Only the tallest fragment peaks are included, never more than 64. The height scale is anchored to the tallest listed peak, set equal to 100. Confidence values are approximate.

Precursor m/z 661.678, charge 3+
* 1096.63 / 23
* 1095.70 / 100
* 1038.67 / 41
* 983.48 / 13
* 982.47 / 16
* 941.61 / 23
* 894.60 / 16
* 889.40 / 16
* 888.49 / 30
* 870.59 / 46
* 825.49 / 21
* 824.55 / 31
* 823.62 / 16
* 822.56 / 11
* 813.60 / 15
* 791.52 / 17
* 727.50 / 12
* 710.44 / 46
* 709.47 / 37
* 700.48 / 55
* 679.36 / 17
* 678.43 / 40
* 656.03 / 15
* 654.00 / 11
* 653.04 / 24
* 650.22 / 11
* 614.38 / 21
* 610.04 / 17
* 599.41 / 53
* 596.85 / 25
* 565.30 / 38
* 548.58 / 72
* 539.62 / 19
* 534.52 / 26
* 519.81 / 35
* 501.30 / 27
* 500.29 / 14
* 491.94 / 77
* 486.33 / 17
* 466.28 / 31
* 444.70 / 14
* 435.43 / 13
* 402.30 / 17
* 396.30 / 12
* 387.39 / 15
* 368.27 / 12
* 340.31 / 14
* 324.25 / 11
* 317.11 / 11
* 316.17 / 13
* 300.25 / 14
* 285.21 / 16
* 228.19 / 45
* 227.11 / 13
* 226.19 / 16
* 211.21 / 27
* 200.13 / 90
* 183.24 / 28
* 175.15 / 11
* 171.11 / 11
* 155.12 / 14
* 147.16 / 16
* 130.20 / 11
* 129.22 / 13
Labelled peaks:
175.15 y1 +R
466.28 y4 +GM[+15.9949]S
565.30 y5 +V
678.43 y6 +L
791.52 y7 +L
396.30 y7^2+
888.49 y8 +P
444.70 y8^2+
700.48 y12^2+
171.11 b2 +LG
300.25 b3 +E
982.47 b8
491.94 b8^2+
1095.70 b9 +L
548.58 b9^2+
596.85 b10^2+ +P
656.03 precursor-18^3+
679.36 y6 isotope
889.40 y8 isotope
1096.63 b9 isotope
Peptide call: LGEFHHFNLPLLVGM[+15.9949]SR
P(correct): 0.99
Mods: oxidation on M15
Molecular formula: C91H139N25O23S
Share of listed intensity explained: 39%
Measured neutral mass: 1982.012 Da
Residues whose order the peaks leave open: L1-G2, F4-H5, H6-N8, G14-S16

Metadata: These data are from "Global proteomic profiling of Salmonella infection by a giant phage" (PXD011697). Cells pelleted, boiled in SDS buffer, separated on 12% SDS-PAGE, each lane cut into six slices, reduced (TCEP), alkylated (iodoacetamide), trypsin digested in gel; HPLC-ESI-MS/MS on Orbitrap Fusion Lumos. The digesting enzyme was trypsin. What were the spectra measured on? Orbitrap Fusion Lumos. Fragments were measured at unit resolution, so match them within 0.5 m/z.